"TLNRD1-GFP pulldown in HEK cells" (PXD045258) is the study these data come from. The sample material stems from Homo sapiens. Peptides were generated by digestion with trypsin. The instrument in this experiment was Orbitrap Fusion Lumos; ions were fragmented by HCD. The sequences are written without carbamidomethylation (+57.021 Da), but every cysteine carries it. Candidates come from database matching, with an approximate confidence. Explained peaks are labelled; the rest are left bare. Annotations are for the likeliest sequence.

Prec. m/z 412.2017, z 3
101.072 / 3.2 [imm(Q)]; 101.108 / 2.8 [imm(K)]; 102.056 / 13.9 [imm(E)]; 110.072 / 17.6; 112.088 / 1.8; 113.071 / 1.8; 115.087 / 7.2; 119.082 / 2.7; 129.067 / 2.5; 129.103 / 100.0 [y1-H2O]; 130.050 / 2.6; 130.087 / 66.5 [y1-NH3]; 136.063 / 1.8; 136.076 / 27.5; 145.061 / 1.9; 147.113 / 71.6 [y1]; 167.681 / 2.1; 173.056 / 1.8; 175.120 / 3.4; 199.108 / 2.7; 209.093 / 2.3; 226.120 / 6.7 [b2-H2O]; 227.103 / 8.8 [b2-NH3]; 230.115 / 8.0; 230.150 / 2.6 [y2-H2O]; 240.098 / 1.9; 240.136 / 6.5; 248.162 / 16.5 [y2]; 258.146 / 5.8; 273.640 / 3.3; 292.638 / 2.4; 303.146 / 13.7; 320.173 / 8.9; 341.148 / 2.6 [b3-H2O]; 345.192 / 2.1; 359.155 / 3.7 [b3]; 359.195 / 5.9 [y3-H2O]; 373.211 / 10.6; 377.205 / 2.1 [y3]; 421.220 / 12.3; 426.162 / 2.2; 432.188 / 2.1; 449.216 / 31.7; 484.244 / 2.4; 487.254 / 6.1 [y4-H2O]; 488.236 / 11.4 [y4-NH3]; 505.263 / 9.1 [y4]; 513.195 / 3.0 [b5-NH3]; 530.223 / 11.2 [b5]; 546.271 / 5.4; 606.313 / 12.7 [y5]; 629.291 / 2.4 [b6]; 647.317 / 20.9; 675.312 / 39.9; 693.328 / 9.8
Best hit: DKDGNVTQETK
Conf.: 99%
Molecular formula: C49H83N15O22 | Theoretical neutral mass: 1233.5837 Da | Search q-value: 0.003 | Source protein: Nipped-B-like protein (NIPBL, Q6KC79) | Measured neutral mass: 1233.583 Da